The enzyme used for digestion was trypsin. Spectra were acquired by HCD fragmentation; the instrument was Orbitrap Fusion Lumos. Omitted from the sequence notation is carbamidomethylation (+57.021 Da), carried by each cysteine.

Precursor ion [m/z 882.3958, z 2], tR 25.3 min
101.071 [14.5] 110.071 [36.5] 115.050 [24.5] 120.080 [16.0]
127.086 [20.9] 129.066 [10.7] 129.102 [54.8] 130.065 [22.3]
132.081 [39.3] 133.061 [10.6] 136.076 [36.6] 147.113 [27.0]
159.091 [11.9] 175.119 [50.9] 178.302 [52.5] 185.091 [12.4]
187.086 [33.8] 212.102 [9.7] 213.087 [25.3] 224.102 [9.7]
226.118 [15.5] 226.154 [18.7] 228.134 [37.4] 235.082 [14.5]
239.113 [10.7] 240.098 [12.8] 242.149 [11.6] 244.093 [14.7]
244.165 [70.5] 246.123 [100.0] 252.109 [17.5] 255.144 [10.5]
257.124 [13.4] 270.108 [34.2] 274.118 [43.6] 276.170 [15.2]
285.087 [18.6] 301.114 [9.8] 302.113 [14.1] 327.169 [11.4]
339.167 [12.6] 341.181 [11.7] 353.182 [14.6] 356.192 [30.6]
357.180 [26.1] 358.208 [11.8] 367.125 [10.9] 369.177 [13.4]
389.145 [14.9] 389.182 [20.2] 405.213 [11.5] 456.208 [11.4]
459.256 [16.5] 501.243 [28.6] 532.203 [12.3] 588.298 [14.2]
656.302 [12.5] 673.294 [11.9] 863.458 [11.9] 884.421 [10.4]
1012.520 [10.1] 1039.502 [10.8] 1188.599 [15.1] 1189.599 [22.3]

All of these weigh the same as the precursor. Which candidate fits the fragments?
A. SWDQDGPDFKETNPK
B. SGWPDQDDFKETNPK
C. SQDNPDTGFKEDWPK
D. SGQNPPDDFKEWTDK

Option A. b and y ions that find a matching peak: 8 for A, 6 for B, 2 for C and 1 for D.

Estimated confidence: very high
Peak labels: 147.113: y1 | 244.165: y2 | 358.208: y3 | 459.256: y4 | 588.298: y5 | 863.458: y7 | 274.118: b2 | 389.145: b3 | 129.102: y1-H2O | 226.154: y2-H2O | 341.181: y3-NH3 | 246.123: a2 | 270.108: int DGP | 301.114: int QDG | 405.213: int FKE | 101.071: immonium Q | 120.080: immonium F | 159.091: immonium W